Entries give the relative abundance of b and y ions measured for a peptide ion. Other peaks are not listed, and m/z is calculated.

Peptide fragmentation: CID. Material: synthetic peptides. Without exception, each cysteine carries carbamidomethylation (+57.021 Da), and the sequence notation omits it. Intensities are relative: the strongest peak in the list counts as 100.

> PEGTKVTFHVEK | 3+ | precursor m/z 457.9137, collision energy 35
147.113	13	y1+
188.116	1	y3++
227.103	21	b2+
256.645	6	y4++
257.137	6	b5++
276.155	6	y2+
284.124	4	b3+
306.671	10	b6++
330.179	3	y5++
357.195	8	b7++
375.224	10	y3+
380.703	14	y6++
385.172	7	b4+
430.237	27	y7++
430.729	27	b8++
494.285	7	y8++
499.259	25	b9++
512.283	19	y4+
513.267	20	b5+
544.809	3	y9++
548.793	30	b10++
573.319	100	y10++
612.335	14	b6+
613.314	67	b11++
637.841	83	y11++
659.351	19	y5+
713.383	3	b7+
760.399	29	y6+
859.467	9	y7+
860.451	5	b8+
987.562	1	y8+
997.510	1	b9+
1088.610	1	y9+
1096.579	1	b10+

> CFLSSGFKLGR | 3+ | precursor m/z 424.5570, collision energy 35
173.116	1	y3++
175.119	1	y1+
232.140	3	y2+
237.163	1	y4++
308.106	11	b2+
310.698	2	y5++
339.208	6	y6++
345.224	11	y3+
382.724	9	y7++
421.190	1	b3+
426.240	1	y8++
473.319	10	y4+
482.782	100	y9++
508.222	1	b4+
520.765	1	b9++
549.276	1	b10++
556.317	14	y10++
595.254	1	b5+
620.388	2	y5+
652.276	1	b6+
677.409	3	y6+
764.441	1	y7+
799.344	1	b7+
851.473	1	y8+
927.439	1	b8+
964.557	1	y9+

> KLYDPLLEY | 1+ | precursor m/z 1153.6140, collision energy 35
405.250	3	b3+
424.208	2	y3+
520.277	39	b4+
537.292	2	y4+
617.329	2	b5+
634.345	66	y5+
730.413	16	b6+
749.372	5	y6+
843.497	61	b7+
912.435	2	y7+
972.540	100	b8+
1025.519	2	y8+